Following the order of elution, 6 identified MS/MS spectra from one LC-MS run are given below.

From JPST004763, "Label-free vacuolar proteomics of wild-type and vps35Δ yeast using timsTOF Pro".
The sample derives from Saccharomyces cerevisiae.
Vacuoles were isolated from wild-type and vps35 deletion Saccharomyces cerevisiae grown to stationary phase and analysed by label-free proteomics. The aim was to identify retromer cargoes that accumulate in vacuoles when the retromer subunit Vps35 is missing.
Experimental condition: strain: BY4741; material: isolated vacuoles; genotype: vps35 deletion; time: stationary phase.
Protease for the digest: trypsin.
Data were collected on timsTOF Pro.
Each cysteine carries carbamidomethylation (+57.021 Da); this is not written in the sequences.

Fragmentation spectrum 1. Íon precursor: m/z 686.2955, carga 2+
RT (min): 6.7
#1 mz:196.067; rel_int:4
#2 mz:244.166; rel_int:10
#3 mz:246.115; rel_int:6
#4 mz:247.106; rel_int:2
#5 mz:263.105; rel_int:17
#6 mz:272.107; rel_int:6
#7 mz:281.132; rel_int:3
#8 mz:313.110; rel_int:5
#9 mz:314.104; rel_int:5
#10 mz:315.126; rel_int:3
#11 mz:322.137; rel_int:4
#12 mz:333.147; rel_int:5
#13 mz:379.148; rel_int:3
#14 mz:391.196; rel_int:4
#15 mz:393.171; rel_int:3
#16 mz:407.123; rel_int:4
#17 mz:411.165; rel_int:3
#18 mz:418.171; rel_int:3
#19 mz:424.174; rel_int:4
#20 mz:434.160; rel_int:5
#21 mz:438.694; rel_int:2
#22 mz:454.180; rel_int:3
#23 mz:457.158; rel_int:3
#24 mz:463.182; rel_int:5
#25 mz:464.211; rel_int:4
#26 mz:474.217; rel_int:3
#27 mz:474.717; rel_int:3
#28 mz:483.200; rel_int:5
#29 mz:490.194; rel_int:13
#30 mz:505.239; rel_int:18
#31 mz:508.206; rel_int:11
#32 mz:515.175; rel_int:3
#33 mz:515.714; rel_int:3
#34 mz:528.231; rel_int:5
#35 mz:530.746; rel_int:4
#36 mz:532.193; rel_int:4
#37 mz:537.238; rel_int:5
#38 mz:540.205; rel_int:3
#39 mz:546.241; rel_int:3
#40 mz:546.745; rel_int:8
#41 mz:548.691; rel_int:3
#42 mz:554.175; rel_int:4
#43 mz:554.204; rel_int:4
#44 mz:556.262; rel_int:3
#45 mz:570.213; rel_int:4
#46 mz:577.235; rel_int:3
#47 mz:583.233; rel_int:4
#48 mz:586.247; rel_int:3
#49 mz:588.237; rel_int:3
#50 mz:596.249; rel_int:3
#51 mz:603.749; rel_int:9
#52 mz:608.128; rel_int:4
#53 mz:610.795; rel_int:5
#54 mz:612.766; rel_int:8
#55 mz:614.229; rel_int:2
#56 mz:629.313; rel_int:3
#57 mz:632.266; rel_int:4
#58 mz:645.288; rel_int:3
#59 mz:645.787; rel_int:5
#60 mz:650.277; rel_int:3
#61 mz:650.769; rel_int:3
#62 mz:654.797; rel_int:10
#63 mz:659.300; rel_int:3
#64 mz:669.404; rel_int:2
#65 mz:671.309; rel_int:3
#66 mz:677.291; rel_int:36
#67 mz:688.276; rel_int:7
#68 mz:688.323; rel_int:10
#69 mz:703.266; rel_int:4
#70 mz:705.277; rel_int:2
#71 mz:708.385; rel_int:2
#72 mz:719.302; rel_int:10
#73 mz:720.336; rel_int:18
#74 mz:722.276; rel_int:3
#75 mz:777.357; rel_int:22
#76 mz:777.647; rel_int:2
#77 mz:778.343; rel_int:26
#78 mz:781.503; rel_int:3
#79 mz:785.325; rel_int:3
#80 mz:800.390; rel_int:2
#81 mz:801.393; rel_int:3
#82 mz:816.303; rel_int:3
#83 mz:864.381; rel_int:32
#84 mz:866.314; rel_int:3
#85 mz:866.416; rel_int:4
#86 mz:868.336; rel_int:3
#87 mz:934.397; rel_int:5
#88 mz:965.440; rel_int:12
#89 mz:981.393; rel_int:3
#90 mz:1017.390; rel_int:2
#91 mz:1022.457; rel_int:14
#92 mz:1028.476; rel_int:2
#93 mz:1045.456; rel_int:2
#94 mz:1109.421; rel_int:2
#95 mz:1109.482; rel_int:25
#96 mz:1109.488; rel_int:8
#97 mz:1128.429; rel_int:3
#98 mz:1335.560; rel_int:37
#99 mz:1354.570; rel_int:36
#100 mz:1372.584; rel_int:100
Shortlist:
- FDSGTSGSQNM[Oxidation]PK: 0.99
Molecular formula: C55H86N16O23S
Organism: Saccharomyces cerevisiae
Fragment ions: precursor-H2O++ at 677.291, y8 at 864.381, y7 at 777.357, y6 at 720.336, y4 at 505.239, b2 at 263.105, y10 at 1022.457, b5-H2O at 490.194, y9 at 965.440, b5 at 508.206, y2 at 244.166, y12-H2O++ at 603.749, y11 at 1109.488, y12++ at 612.766, y3 at 391.196, a3 at 322.137, y9-H2O++ 13C at 474.717, b10 at 981.393, y9-H2O++ at 474.217, y11-H2O++ at 546.241, b11 at 1128.429, y8-CH4SO at 800.390

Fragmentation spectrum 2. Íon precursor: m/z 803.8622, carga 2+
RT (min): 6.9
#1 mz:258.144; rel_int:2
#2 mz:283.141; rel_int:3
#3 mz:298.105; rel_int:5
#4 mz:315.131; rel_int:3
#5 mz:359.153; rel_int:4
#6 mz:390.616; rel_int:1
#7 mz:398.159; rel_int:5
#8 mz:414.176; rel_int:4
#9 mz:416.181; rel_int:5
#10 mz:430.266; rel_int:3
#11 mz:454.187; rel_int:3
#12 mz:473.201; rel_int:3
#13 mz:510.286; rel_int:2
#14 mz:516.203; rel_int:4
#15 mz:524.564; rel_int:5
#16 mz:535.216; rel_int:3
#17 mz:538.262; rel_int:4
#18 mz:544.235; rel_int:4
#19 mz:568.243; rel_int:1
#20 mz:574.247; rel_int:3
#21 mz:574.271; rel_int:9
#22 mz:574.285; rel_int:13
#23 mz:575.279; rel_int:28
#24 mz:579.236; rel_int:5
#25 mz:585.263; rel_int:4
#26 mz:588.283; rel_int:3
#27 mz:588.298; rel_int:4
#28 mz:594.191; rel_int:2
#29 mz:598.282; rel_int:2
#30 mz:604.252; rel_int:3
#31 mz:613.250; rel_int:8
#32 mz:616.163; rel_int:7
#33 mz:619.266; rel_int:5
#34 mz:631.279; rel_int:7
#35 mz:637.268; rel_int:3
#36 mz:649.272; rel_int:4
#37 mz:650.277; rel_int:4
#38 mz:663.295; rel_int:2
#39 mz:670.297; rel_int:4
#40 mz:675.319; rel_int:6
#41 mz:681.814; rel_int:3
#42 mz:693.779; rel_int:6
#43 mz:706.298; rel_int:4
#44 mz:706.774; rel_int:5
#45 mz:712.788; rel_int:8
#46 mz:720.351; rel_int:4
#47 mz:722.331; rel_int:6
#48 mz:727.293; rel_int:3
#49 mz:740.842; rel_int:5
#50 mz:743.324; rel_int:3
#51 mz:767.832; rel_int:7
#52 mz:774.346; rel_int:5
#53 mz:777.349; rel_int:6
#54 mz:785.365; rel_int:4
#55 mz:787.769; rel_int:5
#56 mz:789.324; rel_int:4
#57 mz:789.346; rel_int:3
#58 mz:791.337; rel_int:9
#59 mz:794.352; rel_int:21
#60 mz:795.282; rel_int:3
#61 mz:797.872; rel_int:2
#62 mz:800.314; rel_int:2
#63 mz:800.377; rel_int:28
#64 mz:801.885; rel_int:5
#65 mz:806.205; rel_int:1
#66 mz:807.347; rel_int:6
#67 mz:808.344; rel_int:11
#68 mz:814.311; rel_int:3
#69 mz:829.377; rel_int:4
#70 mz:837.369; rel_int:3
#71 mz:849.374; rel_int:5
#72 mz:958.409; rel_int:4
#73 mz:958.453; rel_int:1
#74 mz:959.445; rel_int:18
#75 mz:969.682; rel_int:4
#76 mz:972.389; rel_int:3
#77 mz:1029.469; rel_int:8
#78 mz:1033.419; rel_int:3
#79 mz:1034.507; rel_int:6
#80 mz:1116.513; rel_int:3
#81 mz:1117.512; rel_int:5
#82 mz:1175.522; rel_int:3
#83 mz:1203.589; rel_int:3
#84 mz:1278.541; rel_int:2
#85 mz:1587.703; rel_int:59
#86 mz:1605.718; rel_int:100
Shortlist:
- SGTSTGSAGTPEPGSGEK: 0.90
Molecular formula: C63H103N19O30
Organism: Saccharomyces cerevisiae
Fragment ions: y8 at 800.377, y6 at 574.285, y11 at 1029.469, b8-H2O at 631.279, b10 at 807.347, b5-H2O at 416.181, b9 at 706.298, b8 at 649.272, b4-H2O at 315.131, b10-H2O at 789.346, b6-H2O at 473.201, y12 at 1116.513, y2-H2O at 258.144, y10 at 958.453

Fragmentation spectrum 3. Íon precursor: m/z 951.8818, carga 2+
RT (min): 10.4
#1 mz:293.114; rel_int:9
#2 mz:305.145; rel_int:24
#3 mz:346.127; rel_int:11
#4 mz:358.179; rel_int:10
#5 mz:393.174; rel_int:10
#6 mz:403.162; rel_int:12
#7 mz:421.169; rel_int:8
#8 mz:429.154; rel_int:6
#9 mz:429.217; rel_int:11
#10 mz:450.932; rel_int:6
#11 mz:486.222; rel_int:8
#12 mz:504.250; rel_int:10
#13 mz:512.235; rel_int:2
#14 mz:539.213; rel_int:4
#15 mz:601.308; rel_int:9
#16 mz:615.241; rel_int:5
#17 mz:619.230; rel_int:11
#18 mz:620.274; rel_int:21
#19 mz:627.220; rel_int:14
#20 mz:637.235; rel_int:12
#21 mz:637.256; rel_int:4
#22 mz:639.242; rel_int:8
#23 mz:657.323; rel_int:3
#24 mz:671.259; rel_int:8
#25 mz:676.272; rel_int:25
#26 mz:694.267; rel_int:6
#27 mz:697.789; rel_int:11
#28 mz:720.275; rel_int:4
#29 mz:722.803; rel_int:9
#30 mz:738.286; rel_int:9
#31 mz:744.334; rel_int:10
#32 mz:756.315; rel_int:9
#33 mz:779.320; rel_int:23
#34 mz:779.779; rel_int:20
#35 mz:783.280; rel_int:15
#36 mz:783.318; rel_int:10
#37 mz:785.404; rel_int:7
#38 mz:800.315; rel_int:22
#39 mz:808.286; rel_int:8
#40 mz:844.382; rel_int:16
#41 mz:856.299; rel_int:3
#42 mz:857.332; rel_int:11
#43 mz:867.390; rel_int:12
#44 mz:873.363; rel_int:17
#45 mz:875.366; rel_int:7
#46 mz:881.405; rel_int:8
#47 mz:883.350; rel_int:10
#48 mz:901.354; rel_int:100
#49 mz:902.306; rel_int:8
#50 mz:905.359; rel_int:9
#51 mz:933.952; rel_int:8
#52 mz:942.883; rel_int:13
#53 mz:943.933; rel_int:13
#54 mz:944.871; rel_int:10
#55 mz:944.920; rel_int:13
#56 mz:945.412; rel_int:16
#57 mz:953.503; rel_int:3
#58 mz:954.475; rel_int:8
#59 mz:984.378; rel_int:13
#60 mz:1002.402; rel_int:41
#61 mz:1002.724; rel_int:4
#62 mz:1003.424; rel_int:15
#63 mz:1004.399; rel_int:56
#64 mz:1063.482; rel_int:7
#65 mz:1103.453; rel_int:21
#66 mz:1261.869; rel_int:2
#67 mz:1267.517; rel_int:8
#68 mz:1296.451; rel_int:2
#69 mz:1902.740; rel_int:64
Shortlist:
- DTEYQYTPPDDNSDDK: 0.90
Molecular formula: C79H111N19O36
Organism: Saccharomyces cerevisiae
Fragment ions: b7 at 901.354, y9 at 1002.402, y13++ at 779.320, b6 at 800.315, y10 at 1103.453, a7 at 873.363, b6-NH3 at 783.280, precursor-H2O++ at 942.883, y9-H2O at 984.378, b5-H2O at 619.230, y12++ at 697.789, b3 at 346.127, b7-H2O at 883.350, y8 at 905.359, y7 at 808.286, int. PPDDN at 539.213, b5 at 637.256

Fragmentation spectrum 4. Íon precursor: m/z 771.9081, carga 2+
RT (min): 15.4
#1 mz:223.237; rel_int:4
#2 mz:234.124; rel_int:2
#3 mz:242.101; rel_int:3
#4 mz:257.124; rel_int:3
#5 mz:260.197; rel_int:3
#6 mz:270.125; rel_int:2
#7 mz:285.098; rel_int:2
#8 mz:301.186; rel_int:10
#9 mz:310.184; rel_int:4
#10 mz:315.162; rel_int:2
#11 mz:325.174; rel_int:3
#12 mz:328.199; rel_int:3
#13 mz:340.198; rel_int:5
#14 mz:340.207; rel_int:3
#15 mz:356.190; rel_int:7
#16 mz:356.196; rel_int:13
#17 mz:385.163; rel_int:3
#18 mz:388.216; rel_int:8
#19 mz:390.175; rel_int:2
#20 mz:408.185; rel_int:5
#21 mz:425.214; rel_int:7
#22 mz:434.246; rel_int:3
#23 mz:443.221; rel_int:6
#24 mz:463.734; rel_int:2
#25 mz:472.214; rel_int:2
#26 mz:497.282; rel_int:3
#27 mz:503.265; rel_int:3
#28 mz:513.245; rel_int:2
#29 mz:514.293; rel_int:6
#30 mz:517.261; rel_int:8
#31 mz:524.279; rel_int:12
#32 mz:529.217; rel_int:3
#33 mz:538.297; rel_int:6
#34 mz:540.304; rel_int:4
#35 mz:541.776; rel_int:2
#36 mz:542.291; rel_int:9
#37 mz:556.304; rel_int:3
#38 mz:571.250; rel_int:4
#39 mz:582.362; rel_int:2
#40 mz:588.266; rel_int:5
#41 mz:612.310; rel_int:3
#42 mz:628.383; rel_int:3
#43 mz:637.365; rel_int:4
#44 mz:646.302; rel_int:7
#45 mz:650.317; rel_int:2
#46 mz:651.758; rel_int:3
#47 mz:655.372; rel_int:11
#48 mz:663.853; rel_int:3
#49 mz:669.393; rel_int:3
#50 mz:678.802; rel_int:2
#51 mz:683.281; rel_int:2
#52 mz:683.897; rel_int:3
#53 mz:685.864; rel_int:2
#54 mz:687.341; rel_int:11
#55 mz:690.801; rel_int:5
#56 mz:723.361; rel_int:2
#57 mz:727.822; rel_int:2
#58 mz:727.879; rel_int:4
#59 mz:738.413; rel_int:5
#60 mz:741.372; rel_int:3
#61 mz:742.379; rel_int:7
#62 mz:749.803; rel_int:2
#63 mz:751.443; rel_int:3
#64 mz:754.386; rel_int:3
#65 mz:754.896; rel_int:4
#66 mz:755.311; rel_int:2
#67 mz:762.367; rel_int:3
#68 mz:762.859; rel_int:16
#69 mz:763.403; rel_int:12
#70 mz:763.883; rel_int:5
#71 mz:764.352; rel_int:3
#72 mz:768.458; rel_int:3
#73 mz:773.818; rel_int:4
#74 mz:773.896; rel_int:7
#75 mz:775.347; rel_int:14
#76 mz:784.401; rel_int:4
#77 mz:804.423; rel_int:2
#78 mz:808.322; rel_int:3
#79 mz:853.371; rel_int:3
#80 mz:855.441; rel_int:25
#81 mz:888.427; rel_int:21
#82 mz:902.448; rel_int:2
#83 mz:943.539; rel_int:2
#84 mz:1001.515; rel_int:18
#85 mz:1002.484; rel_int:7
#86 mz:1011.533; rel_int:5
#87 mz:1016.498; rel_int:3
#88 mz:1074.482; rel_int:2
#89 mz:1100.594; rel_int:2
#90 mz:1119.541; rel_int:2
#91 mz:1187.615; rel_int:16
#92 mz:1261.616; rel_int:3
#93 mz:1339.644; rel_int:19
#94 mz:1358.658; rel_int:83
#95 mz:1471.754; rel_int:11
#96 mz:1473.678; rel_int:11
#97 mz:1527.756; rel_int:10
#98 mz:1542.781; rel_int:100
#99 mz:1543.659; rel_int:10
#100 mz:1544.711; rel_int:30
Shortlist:
- AQGVSVIIEEESPGK: 0.90
Molecular formula: C66H111N17O25
Organism: Saccharomyces cerevisiae
Fragment ions: y8 at 888.427, y9 at 1001.515, y11 at 1187.615, y7 at 775.347, b6-H2O at 524.279, precursor-NH3++ at 763.403, b7 at 655.372, y14 at 1471.754, y3 at 301.186, b6 at 542.291, y4 at 388.216, y5 at 517.261, b5-H2O at 425.214, b4 at 356.190, y6 at 646.302, b5 at 443.221, a6 at 514.293, y14-NH3++ at 727.879, b7-H2O at 637.365, b3 at 257.124, b8-NH3 at 751.443, b8 at 768.458, a4 at 328.199, y13-NH3++ at 663.853, y10 at 1100.594

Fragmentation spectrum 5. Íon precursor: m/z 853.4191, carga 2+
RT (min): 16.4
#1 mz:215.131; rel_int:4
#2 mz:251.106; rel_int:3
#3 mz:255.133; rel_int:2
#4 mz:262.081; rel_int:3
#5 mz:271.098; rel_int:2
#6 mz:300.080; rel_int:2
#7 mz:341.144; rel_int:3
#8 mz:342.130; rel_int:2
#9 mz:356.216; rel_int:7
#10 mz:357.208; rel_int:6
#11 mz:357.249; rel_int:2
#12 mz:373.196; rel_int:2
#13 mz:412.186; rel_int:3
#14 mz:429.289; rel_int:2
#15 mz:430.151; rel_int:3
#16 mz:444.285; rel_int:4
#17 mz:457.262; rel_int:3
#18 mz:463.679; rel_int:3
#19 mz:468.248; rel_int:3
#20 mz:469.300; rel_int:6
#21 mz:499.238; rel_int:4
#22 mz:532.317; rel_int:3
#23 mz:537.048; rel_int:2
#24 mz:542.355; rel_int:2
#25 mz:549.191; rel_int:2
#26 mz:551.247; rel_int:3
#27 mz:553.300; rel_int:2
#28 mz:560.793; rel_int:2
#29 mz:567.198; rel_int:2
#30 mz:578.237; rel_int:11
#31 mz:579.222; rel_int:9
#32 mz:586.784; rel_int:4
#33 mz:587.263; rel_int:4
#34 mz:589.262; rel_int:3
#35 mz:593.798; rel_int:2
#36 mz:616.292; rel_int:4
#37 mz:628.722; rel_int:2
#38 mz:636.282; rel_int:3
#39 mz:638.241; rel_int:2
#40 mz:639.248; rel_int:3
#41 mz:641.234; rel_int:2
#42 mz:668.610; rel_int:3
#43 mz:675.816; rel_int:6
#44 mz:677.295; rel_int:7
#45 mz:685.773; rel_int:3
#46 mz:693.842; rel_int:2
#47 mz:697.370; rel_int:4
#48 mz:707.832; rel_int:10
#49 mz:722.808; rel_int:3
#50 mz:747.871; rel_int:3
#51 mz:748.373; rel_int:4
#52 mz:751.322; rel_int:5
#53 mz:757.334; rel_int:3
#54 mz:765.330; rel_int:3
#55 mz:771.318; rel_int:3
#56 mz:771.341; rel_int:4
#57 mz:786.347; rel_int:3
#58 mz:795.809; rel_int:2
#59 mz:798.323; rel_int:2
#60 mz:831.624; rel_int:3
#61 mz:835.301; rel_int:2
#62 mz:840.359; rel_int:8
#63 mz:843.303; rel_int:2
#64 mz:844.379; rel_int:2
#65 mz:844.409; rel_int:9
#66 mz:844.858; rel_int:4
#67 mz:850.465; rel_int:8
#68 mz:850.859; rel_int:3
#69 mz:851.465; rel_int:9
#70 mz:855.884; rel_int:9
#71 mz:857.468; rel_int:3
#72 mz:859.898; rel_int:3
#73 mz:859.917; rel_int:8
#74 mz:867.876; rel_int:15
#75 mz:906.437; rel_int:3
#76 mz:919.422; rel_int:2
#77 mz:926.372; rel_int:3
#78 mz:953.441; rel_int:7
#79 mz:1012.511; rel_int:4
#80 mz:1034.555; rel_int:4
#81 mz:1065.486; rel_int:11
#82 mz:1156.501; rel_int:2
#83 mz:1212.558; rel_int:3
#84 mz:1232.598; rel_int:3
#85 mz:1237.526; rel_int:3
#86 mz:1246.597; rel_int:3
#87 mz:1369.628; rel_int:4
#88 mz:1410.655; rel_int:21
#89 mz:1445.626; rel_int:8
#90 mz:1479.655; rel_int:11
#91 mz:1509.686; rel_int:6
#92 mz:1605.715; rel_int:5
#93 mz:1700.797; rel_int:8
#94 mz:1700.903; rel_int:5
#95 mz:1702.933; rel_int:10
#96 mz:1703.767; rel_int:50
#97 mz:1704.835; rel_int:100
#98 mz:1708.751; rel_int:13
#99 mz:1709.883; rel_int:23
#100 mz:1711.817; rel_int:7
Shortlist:
- LLELTDCGSGESSPIK: 0.90
Molecular formula: C71H120N18O28S
Organism: Saccharomyces cerevisiae
Fragment ions: y14 at 1479.655, precursor-H2O++ at 844.409, b3 at 356.216, y13++ at 675.816, b4 at 469.300, y4 at 444.285, y12 at 1237.526, y3 at 357.249

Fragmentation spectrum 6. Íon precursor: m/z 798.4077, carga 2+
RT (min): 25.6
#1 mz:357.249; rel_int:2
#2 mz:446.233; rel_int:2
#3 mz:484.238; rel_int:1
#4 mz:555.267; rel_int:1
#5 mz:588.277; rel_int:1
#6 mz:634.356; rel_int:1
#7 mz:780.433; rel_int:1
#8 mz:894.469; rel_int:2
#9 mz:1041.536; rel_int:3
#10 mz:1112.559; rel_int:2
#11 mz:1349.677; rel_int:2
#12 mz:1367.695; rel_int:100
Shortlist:
- DIPSAAFNFFEPIK: 0.90
Molecular formula: C77H110N16O21
Organism: Saccharomyces cerevisiae
Fragment ions: y12 at 1367.695, y8 at 1041.536, y12-H2O at 1349.677, y3 at 357.249, y7 at 894.469, int. PSAAFN at 588.277, b5 at 484.238, y6 at 780.433